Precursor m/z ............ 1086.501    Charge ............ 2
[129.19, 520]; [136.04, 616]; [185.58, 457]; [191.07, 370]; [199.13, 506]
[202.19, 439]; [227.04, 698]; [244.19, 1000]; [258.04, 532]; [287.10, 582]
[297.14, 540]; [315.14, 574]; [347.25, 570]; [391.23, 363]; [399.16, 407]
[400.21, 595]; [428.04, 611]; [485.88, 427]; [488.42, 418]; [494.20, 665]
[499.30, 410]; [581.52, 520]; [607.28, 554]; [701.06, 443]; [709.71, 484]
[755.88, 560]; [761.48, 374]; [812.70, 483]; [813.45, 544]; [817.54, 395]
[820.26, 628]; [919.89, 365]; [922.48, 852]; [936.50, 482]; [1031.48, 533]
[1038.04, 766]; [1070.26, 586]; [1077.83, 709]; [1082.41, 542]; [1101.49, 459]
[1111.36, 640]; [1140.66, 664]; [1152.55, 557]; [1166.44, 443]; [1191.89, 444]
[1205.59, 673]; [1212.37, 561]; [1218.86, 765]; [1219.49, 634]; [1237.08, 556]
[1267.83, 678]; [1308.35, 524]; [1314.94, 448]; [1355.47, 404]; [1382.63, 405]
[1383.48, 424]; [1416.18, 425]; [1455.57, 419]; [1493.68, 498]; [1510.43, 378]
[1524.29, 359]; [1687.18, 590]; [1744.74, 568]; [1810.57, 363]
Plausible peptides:
1. GGSLLSFQDDDDGEEIFTVK, almost certain, 99%
Molecular formula: C94H142N22O37; Matched intensity: 25%; Bonds covered: 10 of 19; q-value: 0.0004; Taxon: Xenopus laevis; Observed mass: 2170.987 Da
Assigned peaks:
[129.19, 520] (y(1)-18); [136.04, 616] (none); [185.58, 457] (none); [191.07, 370] (none); [199.13, 506] (none)
[202.19, 439] (b(3)); [227.04, 698] (none); [244.19, 1000] (none); [258.04, 532] (none); [287.10, 582] (none)
[297.14, 540] (b(4)-18); [315.14, 574] (b(4)); [347.25, 570] (y(3)); [391.23, 363] (none); [399.16, 407] (none)
[400.21, 595] (a(5)); [428.04, 611] (none); [485.88, 427] (none); [488.42, 418] (none); [494.20, 665] (y(4))
[499.30, 410] (none); [581.52, 520] (none); [607.28, 554] (y(5)); [701.06, 443] (none); [709.71, 484] (none)
[755.88, 560] (y(13)^2+); [761.48, 374] (none); [812.70, 483] (none); [813.45, 544] (none); [817.54, 395] (none)
[820.26, 628] (none); [919.89, 365] (none); [922.48, 852] (y(8)); [936.50, 482] (none); [1031.48, 533] (none)
[1038.04, 766] (none); [1070.26, 586] (none); [1077.83, 709] (precursor-18^2+); [1082.41, 542] (none); [1101.49, 459] (none)
[1111.36, 640] (none); [1140.66, 664] (none); [1152.55, 557] (y(10)); [1166.44, 443] (none); [1191.89, 444] (none)
[1205.59, 673] (none); [1212.37, 561] (none); [1218.86, 765] (none); [1219.49, 634] (none); [1237.08, 556] (none)
[1267.83, 678] (none); [1308.35, 524] (none); [1314.94, 448] (none); [1355.47, 404] (none); [1382.63, 405] (y(12))
[1383.48, 424] (y(12) iso1); [1416.18, 425] (none); [1455.57, 419] (none); [1493.68, 498] (none); [1510.43, 378] (none)
[1524.29, 359] (none); [1687.18, 590] (none); [1744.74, 568] (y(15)); [1810.57, 363] (none)

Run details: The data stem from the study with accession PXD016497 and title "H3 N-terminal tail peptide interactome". The sample originates from Xenopus laevis. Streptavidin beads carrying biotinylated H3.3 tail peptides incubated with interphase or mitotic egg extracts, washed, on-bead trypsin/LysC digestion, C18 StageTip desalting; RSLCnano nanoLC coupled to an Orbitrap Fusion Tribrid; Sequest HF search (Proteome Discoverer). Experimental condition: material: egg extract; extract: biotinylated H3.3 N-terminal tail peptide pull-down, streptavidin beads. Digestion: trypsin. Fragmentation was done with HCD. Fragment tolerance: 0.5 m/z.